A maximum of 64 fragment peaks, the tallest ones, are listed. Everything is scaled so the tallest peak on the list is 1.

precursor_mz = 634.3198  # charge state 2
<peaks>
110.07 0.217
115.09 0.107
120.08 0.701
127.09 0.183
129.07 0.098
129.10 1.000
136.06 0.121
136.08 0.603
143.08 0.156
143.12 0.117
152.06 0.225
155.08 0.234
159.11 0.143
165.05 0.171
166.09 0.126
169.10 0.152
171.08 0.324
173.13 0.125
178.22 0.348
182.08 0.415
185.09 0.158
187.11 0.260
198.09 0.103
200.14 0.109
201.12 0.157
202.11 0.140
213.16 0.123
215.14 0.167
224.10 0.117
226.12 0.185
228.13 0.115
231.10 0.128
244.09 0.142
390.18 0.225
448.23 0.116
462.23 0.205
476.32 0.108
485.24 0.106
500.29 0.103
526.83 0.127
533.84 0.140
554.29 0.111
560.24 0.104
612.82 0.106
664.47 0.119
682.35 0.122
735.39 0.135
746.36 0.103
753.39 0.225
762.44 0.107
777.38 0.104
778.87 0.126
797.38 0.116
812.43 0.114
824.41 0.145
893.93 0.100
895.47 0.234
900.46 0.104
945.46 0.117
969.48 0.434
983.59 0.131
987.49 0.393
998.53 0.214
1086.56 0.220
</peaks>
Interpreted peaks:
120.08 Imm-F
136.08 Imm-Y
182.08 y(1)+
226.12 b(2)-NH3+
485.24 b(10)-H2O++
682.35 b(7)+
735.39 b(8)-H2O+
753.39 b(8)+
900.46 b(9)+
969.48 b(10)-H2O+
987.49 b(10)+
1086.56 b(11)+
Likeliest peptide: KNGPVEGAFSVY
Estimated confidence: 90%
Competing matches: none in contention
Modified residues: none; Molecular formula: C58H86N14O18; Calculated mass: 1266.6245 Da; Mass error: +0.5 ppm; Bonds covered: 5 of 11; Source protein: Cathepsin B (CTSB, P07858); Protein positions: 245-256; Organism: Homo sapiens; Neutral mass: 1266.625 Da; Stretches of unproven order: K1-G7

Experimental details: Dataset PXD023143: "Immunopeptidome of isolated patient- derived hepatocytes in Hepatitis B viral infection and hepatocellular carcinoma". The sample analysed here came from Homo sapiens. Sample details: extract: HLA-I bound peptides (immunoprecipitation). The analysis was done without digesting the sample with a protease. The fragmentation method was HCD, and the measurements were made on Orbitrap Fusion Lumos.